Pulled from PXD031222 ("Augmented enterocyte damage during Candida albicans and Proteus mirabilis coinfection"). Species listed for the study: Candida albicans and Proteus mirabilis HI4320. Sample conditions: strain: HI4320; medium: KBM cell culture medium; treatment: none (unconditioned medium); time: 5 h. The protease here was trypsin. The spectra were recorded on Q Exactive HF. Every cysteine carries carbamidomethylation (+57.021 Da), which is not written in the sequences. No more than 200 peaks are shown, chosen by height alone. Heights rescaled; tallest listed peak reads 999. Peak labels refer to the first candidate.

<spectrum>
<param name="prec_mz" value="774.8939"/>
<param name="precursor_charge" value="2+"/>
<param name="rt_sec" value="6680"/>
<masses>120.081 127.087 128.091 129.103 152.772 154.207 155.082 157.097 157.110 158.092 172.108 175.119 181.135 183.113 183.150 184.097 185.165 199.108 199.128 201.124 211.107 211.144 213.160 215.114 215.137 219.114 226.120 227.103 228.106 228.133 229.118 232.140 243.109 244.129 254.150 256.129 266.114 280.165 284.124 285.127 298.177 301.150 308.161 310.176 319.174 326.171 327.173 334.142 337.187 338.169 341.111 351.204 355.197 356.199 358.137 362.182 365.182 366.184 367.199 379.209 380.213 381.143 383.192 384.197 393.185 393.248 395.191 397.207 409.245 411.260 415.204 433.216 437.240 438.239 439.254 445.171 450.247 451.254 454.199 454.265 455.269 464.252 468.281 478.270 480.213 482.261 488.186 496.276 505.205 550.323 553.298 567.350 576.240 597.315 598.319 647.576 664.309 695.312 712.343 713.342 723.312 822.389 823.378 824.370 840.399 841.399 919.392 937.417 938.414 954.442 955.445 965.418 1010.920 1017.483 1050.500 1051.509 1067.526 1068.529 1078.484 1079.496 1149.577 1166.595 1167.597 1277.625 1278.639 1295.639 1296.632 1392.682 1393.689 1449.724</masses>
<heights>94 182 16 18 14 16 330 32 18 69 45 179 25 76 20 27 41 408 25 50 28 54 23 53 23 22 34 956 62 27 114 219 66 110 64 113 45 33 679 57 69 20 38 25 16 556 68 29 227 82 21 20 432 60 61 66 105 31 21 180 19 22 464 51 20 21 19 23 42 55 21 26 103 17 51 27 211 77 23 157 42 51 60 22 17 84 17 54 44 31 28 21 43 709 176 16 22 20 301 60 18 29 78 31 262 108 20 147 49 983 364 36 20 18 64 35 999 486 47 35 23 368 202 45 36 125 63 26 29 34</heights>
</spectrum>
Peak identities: 120.081 -> immonium F, 127.087 -> int. GP-CO, 128.091 -> int. GP-CO iso1, 129.103 -> a2, 155.082 -> int. GP, 157.097 -> b2, 157.110 -> y1-H2O, 158.092 -> y1-NH3, 175.119 -> y1, 185.165 -> int. VI-CO, 199.108 -> int. PE-CO, 201.124 -> int. EV-CO, 211.107 -> int. EV-H2O, 213.160 -> int. VI, 215.114 -> y2-NH3, 219.114 -> int. FA, 227.103 -> int. PE, 228.106 -> int. PE iso1, 228.133 -> int. IN, 229.118 -> int. EV, 232.140 -> y2, 243.109 -> int. NQ, 254.150 -> b3, 266.114 -> int. GPE-H2O, 284.124 -> int. GPE, 285.127 -> int. GPE iso1, 308.161 -> int. PEV-H2O, 326.171 -> int. PEV, 327.173 -> int. PEV iso1, 334.142 -> int. DFA, 355.197 -> a4, 356.199 -> a4 iso1, 358.137 -> int. NQD, 362.182 -> y3-NH3, 365.182 -> b4-H2O, 366.184 -> int. FAF, 379.209 -> y3, 380.213 -> y3 iso1, 383.192 -> b4, 384.197 -> b4 iso1, 433.216 -> y4-NH3, 439.254 -> int. PEVI, 450.247 -> y4, 451.254 -> y4 iso1, 454.265 -> a5, 455.269 -> a5 iso1, 464.252 -> b5-H2O, 482.261 -> b5, 505.205 -> int. NQDF, 553.298 -> int. PEVIN, 597.315 -> y5, 598.319 -> y5 iso1, 695.312 -> y6-NH3, 712.343 -> y6, 713.342 -> y6 iso1, 822.389 -> y7-H2O, 823.378 -> y7-NH3, 840.399 -> y7, 841.399 -> y7 iso1, 937.417 -> y8-NH3, 938.414 -> y8-NH3 iso1, 954.442 -> y8, 955.445 -> y8 iso1, 1050.500 -> y9-NH3, 1051.509 -> y9-NH3 iso1, 1067.526 -> y9, 1068.529 -> y9 iso1, 1149.577 -> y10-NH3, 1166.595 -> y10, 1167.597 -> y10 iso1, 1277.625 -> y11-H2O, 1278.639 -> y11-H2O iso1, 1295.639 -> y11, 1296.632 -> y11 iso1, 1392.682 -> y12, 1393.689 -> y12 iso1, 1449.724 -> y13
Assignment: VGPEVINQDFAFGR (confidence 0.99)
Elemental formula: C70H105N19O21
Theoretical neutral mass: 1547.7732 Da
Backbone bonds with an ion: 13 of 13
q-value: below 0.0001
From protein: Probable aminohydrolase (PMI3674, B4EXM4)
Protein's organism: Proteus mirabilis
Precursor neutral mass: 1547.773 Da